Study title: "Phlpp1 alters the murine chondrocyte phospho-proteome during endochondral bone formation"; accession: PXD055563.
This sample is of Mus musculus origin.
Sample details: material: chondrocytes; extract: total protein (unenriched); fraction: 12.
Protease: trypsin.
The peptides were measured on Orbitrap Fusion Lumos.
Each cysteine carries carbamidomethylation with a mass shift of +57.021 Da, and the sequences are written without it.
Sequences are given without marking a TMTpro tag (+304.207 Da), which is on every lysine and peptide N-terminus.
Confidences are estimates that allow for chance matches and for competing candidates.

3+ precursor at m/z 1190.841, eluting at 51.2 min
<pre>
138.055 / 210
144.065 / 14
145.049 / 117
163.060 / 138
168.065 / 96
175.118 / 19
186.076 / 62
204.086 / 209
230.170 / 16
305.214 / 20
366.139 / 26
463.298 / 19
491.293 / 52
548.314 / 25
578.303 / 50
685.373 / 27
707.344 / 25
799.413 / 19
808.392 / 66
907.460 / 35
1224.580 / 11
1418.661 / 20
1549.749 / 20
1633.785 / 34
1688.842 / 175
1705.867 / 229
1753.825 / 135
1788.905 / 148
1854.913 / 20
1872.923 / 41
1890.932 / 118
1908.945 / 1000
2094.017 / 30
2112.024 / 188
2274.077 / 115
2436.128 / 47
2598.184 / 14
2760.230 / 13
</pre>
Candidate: WGHN[Glycan:HexNAc2Hex9]VTEFQQR (good, 90%)
Modified residues: an N-glycan of composition HexNAc2Hex9 on N4; Share of listed intensity explained: 71%; Protein match: ERO1-like protein alpha (Ero1a, Q8R180); Residues: 273-283; Taxon: Mus musculus; Observed mass: 3569.501 Da; Order taken from the database: F8-Q10
Identified fragments:
y1: 175.118
y4: 578.303
y5: 707.344
y6: 808.392
y7: 907.460
b1: 491.293
b2: 548.314
b3: 685.373
b4: 799.413
a1: 463.298
HexNAc fragment oxonium: 138.055
HexNAc fragment oxonium: 144.065
HexNAc-2H2O oxonium: 168.065
HexNAc-H2O oxonium: 186.076
HexNAc oxonium: 204.086
HexHexNAc oxonium: 366.139
Y0: 1705.867
Y1: 1908.945
Y2: 2112.024
Y3: 2274.077
Y4: 2436.128
Y5: 2598.184
whole tag: 305.214